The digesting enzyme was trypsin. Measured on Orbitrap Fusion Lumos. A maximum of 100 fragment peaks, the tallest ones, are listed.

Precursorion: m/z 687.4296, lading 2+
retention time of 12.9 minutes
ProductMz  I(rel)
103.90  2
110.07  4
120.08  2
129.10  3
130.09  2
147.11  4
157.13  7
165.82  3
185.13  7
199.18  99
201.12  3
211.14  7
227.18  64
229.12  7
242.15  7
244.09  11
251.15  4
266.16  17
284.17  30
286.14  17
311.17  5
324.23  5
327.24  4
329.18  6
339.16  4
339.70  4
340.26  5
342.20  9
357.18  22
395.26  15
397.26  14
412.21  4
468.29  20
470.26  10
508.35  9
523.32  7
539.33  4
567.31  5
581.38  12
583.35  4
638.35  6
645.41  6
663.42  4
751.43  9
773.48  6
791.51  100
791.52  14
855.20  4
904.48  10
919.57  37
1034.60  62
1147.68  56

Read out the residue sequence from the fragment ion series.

At charge 2+, a precursor m/z of 687.4296 gives a neutral mass of 1372.845 Da.

Series: y; read from: C-terminus; start: water plus a proton (19.018):
y1 147.11: +128.09 = K
y2 284.17: +137.06 = H
y3 397.26: +113.09 = L/I
y4 468.29: +71.03 = A
y5 581.38: +113.09 = L/I
y7 791.51: +210.13 = perhaps L/I + P (order unknown)
y? 919.57: +128.06 = perhaps Q, or A + G (order unknown)
y? 1034.60: +115.03 = D
y? 1147.68: +113.08 = L/I
Remaining mass between the last y ion and MH+: 226.17 = a gap consistent with L/I + L/I

b series, reading in from the N-terminus, initial value a proton (1.007):
b2 227.18: +226.17 = a gap consistent with L/I + L/I
b3 340.26: +113.08 = L/I
b? 583.35: +243.09 = perhaps D + Q, or E + N, or G + W (order unknown)

What the steps support is [226.17]LD[128.06][210.13]LALHK; they leave the rest open. L is written for L/I.

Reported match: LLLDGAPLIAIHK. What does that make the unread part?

LL weighs 226.168, for the gap of 226.17.
GA weighs 128.059, for the gap of 128.06.
PL weighs 210.137, for the gap of 210.13.
Whole peptide: calculated 1372.844 Da, measured 1372.845.

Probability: 99%
Peak labels:
ion	m/z
y7	791.51
a2	199.18
b2	227.18
y10	1034.60
y11	1147.68
y9	919.57
y2	284.17
internal LDGA	357.18
y4	468.29
internal LDG	286.14
y2-18	266.16
internal APLI	395.26
y3	397.26
y5	581.38
internal DGA	244.09
internal PLIAI	508.35
internal LLD	342.20
internal IA	185.13
internal IA-28	157.13
internal PL	211.14
internal LD	229.12
internal PLI	324.23
b3	340.26
y1	147.11
b6	583.35
imm H	110.07
internal IH	251.15
internal LD-28	201.12
y1-18	129.10
y1-17	130.09